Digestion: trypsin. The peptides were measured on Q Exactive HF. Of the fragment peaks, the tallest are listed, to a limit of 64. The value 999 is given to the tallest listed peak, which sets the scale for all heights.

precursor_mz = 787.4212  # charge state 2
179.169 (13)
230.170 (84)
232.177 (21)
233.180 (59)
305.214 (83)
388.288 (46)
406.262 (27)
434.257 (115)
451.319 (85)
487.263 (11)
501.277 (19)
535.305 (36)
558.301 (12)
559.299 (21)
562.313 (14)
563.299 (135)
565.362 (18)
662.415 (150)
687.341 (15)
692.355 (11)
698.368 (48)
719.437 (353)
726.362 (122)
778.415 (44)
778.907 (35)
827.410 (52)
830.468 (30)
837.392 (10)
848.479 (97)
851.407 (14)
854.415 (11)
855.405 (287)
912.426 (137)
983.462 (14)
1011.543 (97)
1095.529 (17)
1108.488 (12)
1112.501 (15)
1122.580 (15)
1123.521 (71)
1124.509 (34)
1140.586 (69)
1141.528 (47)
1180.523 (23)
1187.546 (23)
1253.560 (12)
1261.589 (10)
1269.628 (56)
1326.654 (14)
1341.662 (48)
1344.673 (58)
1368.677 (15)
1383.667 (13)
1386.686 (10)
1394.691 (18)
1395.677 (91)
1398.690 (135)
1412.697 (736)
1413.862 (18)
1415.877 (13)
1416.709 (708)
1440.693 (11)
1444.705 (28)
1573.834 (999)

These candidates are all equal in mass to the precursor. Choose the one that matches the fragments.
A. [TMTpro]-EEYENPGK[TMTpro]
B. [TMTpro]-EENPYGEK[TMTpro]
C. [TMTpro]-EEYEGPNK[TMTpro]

[TMTpro]-EEYEGPNK[TMTpro], choice C.

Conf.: very high
Peaks accounted for: {"305.214": "tag ion", "406.262": "a1", "434.257": "b1", "451.319": "y1", "535.305": "a2", "563.299": "b2", "565.362": "y2", "662.415": "y3", "698.368": "a3", "719.437": "y4", "726.362": "b3", "778.415": "p-H2O²⁺", "778.907": "p-NH3²⁺", "827.410": "a4", "830.468": "y5-H2O", "837.392": "b4-H2O", "848.479": "y5", "855.405": "b4", "912.426": "b5", "1011.543": "y6", "1095.529": "a7", "1122.580": "y7-H2O", "1123.521": "b7", "1140.586": "y7", "1573.834": "p"}